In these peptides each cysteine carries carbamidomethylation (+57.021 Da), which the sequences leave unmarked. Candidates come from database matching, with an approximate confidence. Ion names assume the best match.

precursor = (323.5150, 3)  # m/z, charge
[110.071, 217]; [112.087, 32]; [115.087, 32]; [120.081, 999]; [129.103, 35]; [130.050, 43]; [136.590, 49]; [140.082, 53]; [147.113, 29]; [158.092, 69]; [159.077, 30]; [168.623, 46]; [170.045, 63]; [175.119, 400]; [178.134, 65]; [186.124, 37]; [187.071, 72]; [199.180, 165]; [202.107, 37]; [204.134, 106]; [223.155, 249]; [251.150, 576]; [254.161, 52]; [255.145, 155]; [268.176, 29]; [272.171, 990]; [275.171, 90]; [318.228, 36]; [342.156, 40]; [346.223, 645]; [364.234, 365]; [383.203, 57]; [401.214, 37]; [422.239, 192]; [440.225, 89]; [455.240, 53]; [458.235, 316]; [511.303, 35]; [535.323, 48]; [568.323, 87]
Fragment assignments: y1 +R (175.119), y2 +P (272.171), y2++ (136.590), y3 +E (401.214), y4 +G (458.235), b2 +HL (251.150), b3 +I (364.234), b4 +F (511.303), b5 +G (568.323), y1-NH3 (158.092), y2-H2O (254.161), y2-NH3 (255.145), y3-H2O (383.203), y4-H2O (440.225), b3-H2O (346.223), a2 (223.155), GE-CO internal (159.077), GE internal (187.071), H immonium (110.071), R-NH3 immonium (112.087), F immonium (120.081)
Peptide call: HLIFGEPR - 99%
Modifications: none
Chemical formula: C45H69N13O11
Calculated mass: 967.5240 Da
Intensity explained: 82%
Bonds covered: 6 of 7
Protein match: Melanoma-associated antigen B4 (MAGEB4, O15481)
Protein's organism: Homo sapiens
Neutral mass: 967.523 Da

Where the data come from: The sample was obtained from Homo sapiens. The protease used was trypsin. Fragmented by HCD.